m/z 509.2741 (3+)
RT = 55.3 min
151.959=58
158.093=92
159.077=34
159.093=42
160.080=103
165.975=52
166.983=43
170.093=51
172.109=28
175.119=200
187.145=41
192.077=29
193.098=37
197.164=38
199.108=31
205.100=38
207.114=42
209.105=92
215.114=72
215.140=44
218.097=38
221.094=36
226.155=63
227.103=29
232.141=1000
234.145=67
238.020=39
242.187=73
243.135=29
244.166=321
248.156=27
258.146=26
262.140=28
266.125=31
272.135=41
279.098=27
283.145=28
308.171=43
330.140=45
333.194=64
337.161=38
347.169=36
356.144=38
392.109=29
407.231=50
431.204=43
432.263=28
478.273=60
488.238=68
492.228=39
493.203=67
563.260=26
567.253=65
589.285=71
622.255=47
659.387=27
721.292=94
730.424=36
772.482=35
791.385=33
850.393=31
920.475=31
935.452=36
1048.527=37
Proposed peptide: (cam)-IVAHQAEEIAYPK, long shot; IVAH(cam)QAEEIAYPK, long shot
The doubt is over which residue is modified.
Fragment matches for the first candidate: y2 = 244.166 | y3 = 407.231 | y8 = 920.475 | b4 = 478.273 | b8 = 935.452 | b9 = 1048.527 | y2-H2O = 226.155 | a2 = 242.187

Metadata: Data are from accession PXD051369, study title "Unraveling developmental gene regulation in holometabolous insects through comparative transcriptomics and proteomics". The sample comes from Bombyx mori. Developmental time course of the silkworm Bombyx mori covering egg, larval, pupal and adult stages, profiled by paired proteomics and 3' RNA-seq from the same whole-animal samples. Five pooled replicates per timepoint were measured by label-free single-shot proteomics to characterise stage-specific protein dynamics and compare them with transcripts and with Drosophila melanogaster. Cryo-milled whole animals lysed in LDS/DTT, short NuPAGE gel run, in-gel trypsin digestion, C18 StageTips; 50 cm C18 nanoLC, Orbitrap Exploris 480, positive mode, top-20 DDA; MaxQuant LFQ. Sample details: material: whole animal; time: pupa, day 3 post-pupation; stage: pupa. The digestion used trypsin. Recorded with HCD fragmentation (instrument: Orbitrap Exploris 480).